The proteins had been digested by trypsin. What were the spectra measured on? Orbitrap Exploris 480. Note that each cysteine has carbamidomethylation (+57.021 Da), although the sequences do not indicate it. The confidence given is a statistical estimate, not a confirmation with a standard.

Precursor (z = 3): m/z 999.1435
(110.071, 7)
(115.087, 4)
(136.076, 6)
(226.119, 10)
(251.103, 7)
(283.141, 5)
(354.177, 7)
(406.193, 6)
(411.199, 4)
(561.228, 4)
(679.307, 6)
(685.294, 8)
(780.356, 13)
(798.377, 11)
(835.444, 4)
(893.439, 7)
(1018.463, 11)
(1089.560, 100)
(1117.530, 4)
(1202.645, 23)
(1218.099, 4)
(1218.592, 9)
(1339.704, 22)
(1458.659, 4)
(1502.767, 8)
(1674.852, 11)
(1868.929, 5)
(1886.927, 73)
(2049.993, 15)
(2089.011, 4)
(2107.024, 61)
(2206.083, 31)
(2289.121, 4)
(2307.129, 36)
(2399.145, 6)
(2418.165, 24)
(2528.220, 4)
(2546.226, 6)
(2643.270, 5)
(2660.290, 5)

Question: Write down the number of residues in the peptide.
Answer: Residue count: 27.

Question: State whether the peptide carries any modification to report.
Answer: Modifications to report: none.

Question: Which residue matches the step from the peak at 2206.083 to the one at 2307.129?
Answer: With a residue mass of 101.048, threonine (T) matches the gap of 101.046.

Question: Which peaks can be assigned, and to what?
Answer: y4 = 406.193; y6 +CL = 679.307; y7 +T = 780.356; y8 +I = 893.439; y10 +PV = 1089.560; y11 +L = 1202.645; y12 +H = 1339.704; y13 +Y = 1502.767; y15 +TA = 1674.852; y17 +PD = 1886.927; y18 +Y = 2049.993; y19 +G = 2107.024; y20 +V = 2206.083; y21 +T = 2307.129; y22++ +Q = 1218.099; y24 +PQ = 2660.290; b5 = 561.228; y17-H2O = 1868.929; y19-H2O = 2089.011; y21-H2O = 2289.121; y22-NH3 = 2418.165; y23-NH3 = 2546.226; y24-NH3 = 2643.270; a2 = 251.103; internal PQ = 226.119; internal GPQ = 283.141; internal PQQ = 354.177; internal GPQQ = 411.199; internal PDTAYH = 685.294; Imm-H = 110.071; Imm-Y = 136.076; y22++ M+1 = 1218.592

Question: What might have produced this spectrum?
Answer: DYGPQQTVGYPDTAYHLPVITCLSGDK - 99%